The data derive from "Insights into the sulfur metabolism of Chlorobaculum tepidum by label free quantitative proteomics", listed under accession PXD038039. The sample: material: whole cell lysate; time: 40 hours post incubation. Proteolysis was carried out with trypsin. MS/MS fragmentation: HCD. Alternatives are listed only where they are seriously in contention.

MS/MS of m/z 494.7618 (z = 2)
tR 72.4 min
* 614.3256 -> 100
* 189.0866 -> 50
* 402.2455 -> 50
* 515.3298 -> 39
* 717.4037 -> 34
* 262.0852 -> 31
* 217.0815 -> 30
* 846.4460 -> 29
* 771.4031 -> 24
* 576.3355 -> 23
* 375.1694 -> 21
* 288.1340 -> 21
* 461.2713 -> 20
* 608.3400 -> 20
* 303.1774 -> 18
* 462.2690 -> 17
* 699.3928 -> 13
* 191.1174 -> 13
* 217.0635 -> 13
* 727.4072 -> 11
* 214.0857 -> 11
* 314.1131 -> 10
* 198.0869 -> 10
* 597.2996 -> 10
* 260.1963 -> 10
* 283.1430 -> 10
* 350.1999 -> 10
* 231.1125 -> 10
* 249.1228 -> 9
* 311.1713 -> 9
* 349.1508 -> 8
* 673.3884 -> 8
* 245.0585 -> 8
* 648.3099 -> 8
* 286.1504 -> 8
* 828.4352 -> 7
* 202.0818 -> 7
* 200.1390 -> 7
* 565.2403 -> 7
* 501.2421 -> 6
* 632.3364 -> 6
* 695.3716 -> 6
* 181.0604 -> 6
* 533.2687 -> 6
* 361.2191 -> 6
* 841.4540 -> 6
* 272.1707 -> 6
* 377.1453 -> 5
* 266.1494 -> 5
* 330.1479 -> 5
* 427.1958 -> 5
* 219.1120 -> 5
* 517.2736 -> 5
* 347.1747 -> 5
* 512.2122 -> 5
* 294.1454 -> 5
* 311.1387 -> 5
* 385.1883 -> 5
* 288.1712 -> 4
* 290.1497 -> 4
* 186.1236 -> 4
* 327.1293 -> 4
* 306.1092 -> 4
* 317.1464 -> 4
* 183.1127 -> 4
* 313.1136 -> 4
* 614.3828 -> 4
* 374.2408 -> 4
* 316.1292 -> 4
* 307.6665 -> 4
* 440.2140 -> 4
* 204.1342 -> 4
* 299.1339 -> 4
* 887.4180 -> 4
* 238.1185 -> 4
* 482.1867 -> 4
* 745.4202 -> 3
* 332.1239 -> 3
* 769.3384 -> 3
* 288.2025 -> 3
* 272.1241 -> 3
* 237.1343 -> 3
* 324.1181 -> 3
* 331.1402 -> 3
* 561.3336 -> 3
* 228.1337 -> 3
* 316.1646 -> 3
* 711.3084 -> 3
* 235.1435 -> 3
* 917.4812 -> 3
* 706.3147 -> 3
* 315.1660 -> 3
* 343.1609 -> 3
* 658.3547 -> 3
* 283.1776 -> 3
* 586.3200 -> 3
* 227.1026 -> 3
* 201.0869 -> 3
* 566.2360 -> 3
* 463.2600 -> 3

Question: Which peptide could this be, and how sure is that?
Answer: {"AAEW[Oxidation]LVQR": "90%"}

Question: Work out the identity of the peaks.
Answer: [(272.12, "b3+"), (286.15, "y2-NH3+"), (303.18, "y2+"), (402.25, "y3+"), (515.33, "y4+"), (717.40, "y5+"), (828.44, "y6-H2O+"), (846.45, "y6+"), (917.48, "y7+")]

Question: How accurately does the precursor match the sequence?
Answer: Calculation gives m/z 494.7642, hence an error of -4.8 ppm.

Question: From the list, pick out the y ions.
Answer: y2, y3, y4, y5, y6 and y7.

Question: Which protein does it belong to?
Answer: 4-hydroxy-tetrahydrodipicolinate reductase (dapB, Q8KBD8), residues 222 to 229.